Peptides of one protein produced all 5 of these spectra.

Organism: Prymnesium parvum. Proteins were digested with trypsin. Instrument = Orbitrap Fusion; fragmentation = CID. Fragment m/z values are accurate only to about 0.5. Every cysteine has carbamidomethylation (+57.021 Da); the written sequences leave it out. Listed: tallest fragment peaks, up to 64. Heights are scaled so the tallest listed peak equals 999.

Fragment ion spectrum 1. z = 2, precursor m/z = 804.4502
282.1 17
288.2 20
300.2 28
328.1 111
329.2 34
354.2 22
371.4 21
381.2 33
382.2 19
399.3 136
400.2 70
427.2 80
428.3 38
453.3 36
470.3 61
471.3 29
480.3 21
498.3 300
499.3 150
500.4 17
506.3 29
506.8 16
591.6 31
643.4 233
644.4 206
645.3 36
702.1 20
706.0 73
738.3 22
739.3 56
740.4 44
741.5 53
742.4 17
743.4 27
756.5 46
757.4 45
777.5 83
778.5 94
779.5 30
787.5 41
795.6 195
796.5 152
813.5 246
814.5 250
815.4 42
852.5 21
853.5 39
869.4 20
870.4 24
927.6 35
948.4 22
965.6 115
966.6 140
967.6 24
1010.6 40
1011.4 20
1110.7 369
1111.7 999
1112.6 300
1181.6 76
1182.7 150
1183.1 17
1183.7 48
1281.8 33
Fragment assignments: 288.2 = y2, 300.2 = a3, 328.1 = b3, 399.3 = a4 or y3-18, 427.2 = b4, 470.3 = a5, 480.3 = b5-18, 498.3 = b5, 643.4 = y5, 756.5 = y6, 777.5 = b8-18, 778.5 = b8-17, 779.5 = b8-17 isotope, 813.5 = y7, 852.5 = b9, 965.6 = b10, 1110.7 = y10, 1181.6 = y11
First choice: VVEVAPSIGLPEELR
Estimated probability: 0.99

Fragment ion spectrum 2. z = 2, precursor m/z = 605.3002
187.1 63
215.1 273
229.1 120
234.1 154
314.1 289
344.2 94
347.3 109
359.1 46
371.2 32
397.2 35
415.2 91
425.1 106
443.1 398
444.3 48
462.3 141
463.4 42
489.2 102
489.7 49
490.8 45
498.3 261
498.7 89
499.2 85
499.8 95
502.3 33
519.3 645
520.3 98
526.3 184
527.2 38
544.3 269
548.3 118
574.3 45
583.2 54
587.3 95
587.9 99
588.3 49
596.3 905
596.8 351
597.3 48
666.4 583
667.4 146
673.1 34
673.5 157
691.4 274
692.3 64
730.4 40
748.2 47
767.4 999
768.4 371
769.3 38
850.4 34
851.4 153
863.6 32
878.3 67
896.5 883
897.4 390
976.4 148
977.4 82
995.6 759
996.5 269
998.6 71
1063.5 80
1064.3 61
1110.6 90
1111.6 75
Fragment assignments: 187.1 = a2, 215.1 = b2, 234.1 = y2, 314.1 = b3, 347.3 = y3, 415.2 = a4, 425.1 = b4-18, 443.1 = b4, 462.3 = y4, 463.4 = y4 isotope, 498.3 = y9^2+, 502.3 = y5-17, 519.3 = y5, 520.3 = y5 isotope, 526.3 = b5-18, 527.2 = b5-18 isotope, 544.3 = b5, 596.3 = precursor-18^2+, 666.4 = y6, 667.4 = y6 isotope, 691.4 = b6, 692.3 = b6 isotope, 730.4 = b7-18, 748.2 = b7, 767.4 = y7, 768.4 = y7 isotope, 896.5 = y8, 897.4 = y8 isotope, 976.4 = b9, 977.4 = b9 isotope, 995.6 = y9, 996.5 = y9 isotope, 1063.5 = b10, 1064.3 = b10 isotope, 1110.6 = y10, 1111.6 = y10 isotope
First choice: VDVETFGDISK
Estimated probability: 0.99

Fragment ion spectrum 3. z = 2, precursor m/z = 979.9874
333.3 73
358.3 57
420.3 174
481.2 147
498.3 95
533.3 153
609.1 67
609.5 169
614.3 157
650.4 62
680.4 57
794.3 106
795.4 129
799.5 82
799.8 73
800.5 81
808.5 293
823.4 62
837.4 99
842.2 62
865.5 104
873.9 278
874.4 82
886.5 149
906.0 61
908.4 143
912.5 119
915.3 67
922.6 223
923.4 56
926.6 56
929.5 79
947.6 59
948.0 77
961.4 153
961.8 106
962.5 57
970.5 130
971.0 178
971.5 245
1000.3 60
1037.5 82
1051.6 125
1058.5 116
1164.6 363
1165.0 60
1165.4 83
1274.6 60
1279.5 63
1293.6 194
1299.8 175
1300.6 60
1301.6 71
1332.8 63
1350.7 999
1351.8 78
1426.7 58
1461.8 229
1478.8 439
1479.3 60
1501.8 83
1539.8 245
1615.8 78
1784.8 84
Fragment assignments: 333.3 = y3, 420.3 = y4, 481.2 = b4, 533.3 = y5, 609.5 = b5, 680.4 = y6, 794.3 = y7, 795.4 = b7, 799.5 = y14-18^2+, 808.5 = y14^2+, 873.9 = y15^2+, 908.4 = b8, 922.6 = y8, 971.0 = precursor-18^2+, 1037.5 = b9, 1051.6 = y9, 1164.6 = y10, 1293.6 = y11, 1332.8 = y12-18, 1350.7 = y12, 1351.8 = y12 isotope, 1426.7 = b12, 1461.8 = y13-17, 1478.8 = y13, 1539.8 = b13, 1615.8 = y14, 1784.8 = b16
First choice: IVMHQGELEQNFLSASR
Estimated probability: 0.99

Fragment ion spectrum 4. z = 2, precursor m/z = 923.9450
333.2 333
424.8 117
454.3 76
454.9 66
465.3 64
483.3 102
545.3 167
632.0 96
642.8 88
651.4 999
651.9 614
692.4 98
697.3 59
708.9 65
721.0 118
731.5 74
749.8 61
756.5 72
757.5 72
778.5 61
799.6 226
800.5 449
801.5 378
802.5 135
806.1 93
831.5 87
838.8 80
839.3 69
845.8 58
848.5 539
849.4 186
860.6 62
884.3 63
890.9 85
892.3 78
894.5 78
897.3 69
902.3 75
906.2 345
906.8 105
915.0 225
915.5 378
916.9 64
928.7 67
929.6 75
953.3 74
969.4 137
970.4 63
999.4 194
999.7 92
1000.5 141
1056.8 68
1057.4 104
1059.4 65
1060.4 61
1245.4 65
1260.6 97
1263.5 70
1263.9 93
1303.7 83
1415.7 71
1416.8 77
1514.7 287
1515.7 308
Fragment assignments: 333.2 = y3, 545.3 = y5, 651.4 = y11^2+, 708.9 = y12^2+, 756.5 = b7, 848.5 = y7, 849.4 = y7 isotope, 884.3 = b8, 915.0 = precursor-18^2+, 999.4 = b9, 1416.8 = y12, 1514.7 = b13, 1515.7 = b13 isotope
First choice: VTTEDPIQDFRPDTGR
Estimated probability: 0.99

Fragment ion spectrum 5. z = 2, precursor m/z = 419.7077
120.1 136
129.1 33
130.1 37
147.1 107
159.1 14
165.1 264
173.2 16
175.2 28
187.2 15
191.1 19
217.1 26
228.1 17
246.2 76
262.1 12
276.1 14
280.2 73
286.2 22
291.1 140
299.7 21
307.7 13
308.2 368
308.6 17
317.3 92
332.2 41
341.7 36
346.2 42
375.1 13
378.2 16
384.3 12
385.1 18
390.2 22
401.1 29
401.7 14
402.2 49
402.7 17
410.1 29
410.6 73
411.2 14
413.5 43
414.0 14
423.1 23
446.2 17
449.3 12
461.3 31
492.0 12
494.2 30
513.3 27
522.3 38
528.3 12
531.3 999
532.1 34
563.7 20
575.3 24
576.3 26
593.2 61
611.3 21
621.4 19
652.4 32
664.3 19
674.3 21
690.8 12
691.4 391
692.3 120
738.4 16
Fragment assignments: 129.1 = y1-18, 130.1 = y1-17, 147.1 = y1, 246.2 = y2, 280.2 = a2, 291.1 = b2-17, 308.2 = b2, 317.3 = y3, 346.2 = y6^2+, 423.1 = b3, 494.2 = a4, 513.3 = y5-18, 522.3 = b4, 531.3 = y5, 575.3 = b5-18, 593.2 = b5, 691.4 = y6
First choice: FCDVAVK
Estimated probability: 0.99

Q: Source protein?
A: Pyruvate carboxylase (AB1Y20_000691, A0AB34K658).

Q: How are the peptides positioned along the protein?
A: IVMHQGELEQNFLSASR (215-231), VVEVAPSIGLPEELR (286-300), VTTEDPIQDFRPDTGR (391-406), FCDVAVK (679-685), VDVETFGDISK (1037-1047).

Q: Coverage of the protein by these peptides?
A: 6% (66 of 1194 residues).